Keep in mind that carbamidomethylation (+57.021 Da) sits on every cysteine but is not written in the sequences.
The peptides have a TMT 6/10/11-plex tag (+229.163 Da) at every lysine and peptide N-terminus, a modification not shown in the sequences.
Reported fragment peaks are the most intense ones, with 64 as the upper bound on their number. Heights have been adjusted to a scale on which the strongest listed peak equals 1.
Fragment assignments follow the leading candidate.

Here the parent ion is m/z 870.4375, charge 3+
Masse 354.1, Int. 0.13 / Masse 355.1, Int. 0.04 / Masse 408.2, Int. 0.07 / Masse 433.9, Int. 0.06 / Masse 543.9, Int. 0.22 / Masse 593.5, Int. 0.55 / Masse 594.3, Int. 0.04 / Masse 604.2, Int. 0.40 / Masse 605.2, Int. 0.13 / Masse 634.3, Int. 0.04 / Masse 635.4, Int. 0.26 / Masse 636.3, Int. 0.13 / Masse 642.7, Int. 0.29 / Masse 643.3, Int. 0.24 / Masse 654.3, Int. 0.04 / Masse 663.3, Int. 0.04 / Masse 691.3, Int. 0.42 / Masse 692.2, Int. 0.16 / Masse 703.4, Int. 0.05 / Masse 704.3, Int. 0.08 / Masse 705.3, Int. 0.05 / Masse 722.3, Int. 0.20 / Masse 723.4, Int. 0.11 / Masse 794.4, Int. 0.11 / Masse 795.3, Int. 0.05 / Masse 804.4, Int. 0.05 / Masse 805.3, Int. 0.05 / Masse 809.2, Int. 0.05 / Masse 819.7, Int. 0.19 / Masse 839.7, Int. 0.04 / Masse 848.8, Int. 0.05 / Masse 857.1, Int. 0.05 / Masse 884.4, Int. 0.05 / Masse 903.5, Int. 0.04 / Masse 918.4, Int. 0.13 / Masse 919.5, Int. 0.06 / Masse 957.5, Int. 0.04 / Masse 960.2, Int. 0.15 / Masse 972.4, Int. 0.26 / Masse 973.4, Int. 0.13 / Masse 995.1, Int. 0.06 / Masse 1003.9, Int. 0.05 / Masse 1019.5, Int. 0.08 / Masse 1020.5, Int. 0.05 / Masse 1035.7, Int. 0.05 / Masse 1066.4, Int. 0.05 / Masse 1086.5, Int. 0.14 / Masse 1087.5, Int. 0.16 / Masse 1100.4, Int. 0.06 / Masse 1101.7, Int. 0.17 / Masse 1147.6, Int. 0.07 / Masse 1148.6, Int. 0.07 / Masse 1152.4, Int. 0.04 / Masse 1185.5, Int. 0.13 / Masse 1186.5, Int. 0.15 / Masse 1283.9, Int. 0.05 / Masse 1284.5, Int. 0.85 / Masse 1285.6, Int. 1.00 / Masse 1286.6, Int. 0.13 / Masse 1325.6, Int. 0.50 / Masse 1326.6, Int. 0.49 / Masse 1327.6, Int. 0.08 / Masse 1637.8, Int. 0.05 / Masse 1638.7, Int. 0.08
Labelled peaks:
mz,ion
408.2,y3
604.2,y5
691.3,y6
804.4,y7
972.4,y9
1100.4,y10
1325.6,y12
634.3,b3
794.4,b4
957.5,b5
1086.5,b6
543.9,b6 2+
1185.5,b7
593.5,b7 2+
1284.5,b8
1637.8,b11
819.7,b11 2+
903.5,b13 2+
960.2,b14 2+
1101.7,b17 2+
654.3,y12-H2O 2+
605.2,y5 isotope
692.2,y6 isotope
795.3,b4 isotope
973.4,y9 isotope
1326.6,y12 isotope
Proposed peptide: QLYCYEVVPQQPALSPVTQC
Assignment confidence: 0.99
Modified residues: only the fixed ones; Elemental formula: C113[13C]4H182N27[15N]O35S2; Precursor error: +1.5 ppm; Matched intensity: 56%; From protein: Coronin-7 (CORO7, P57737); Residues: 284-303; Organism: Homo sapiens; Measured neutral mass: 2608.291 Da

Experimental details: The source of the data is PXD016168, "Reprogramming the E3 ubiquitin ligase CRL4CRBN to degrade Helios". The sample was obtained from Homo sapiens. Sample conditions: run type: fraction series; strain: Jurkat; material: cells; health: T-cell acute lymphoblastic leukemia cell line; time: 4 hours; tmt channels: vehicle (DMSO) x3, ALV1 1 µM, ALV2 1 µM; fraction: 1. The protein sample was treated with trypsin for digestion. The instrument in this experiment was Orbitrap Fusion Lumos; ions were fragmented by CID. Fragments were measured at unit resolution, so match them within 0.5 m/z.